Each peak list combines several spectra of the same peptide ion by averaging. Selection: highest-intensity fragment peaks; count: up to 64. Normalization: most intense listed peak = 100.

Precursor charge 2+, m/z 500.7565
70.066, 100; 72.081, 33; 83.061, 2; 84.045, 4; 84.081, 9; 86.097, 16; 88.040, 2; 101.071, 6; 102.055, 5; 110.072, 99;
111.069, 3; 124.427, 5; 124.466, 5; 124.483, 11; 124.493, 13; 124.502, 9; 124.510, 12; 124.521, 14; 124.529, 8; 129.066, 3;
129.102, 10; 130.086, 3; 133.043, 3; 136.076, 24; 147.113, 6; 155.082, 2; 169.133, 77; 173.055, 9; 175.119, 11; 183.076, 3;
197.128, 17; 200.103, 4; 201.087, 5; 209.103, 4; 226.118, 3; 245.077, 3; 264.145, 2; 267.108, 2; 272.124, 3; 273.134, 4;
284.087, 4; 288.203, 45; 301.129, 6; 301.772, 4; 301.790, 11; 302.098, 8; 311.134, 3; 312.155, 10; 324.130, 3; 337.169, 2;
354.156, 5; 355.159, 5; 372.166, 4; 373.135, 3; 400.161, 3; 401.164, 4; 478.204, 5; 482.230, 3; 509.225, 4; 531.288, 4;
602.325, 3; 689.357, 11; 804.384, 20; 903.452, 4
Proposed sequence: PVDSAQDIR - 0.99
Monoisotopic mass: 999.4985 Da
Matched intensity: 50%
Bonds covered: 7 of 8
Protein match: Glutamine synthetase (glnA, P0A9C5)
Explained peaks: 70.066 -> Imm-P; 72.081 -> Imm-V; 84.045 -> Imm-Q-NH3; 86.097 -> Imm-L/I; 88.040 -> Imm-D; 101.071 -> Imm-Q; 169.133 -> a2; 175.119 -> y1; 197.128 -> b2; 200.103 -> int AQ; 288.203 -> y2; 312.155 -> b3; 531.288 -> y4; 602.325 -> y5; 689.357 -> y6; 804.384 -> y7; 903.452 -> y8

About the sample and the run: The sample comes from Escherichia coli. Fragmented by HCD.